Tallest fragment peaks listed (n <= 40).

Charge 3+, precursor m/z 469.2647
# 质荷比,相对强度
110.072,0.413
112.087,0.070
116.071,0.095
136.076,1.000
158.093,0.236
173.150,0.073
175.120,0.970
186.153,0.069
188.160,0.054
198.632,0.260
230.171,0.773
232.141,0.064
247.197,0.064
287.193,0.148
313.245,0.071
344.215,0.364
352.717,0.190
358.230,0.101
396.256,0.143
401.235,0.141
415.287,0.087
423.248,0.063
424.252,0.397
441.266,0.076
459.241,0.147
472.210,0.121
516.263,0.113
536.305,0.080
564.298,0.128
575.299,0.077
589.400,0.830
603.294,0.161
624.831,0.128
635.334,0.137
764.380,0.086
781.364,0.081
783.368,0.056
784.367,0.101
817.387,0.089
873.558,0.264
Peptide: (tmt)-NDGSVGDK(tmt)R (medium, 65%); alternatively (tmt)-NDGSVDGK(tmt)R (very low, 30%)
Precursor neutral mass: 1404.772 Da
Peak identities (best match): y1 (175.120), tag ion (230.171), b1 (344.215), y1-NH3 (158.093), y4++ (352.717), b4 (603.294), b2 (459.241), b3 (516.263), a4 (575.299), immonium R-NH3 (112.087)

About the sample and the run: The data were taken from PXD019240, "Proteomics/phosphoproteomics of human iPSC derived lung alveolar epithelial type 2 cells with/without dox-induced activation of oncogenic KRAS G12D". The analysed material came from Homo sapiens. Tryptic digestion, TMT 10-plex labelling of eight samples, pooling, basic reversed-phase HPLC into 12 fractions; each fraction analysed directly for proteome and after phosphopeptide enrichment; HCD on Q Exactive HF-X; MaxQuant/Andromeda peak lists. Conditions of this sample: strain: iPSC line with NKX2-1 GFP and SFTPC tdTomato reporters; material: iPSC-derived alveolar epithelial type 2 cells; genotype: doxycycline-inducible KRAS G12D in AAVS1; extract: whole proteome; tmt mix: doxycycline vs vehicle. Protease for the digest: trypsin. Instrument = Q Exactive HF-X. The software merged each recognised isotope cluster into one peak at charge 1.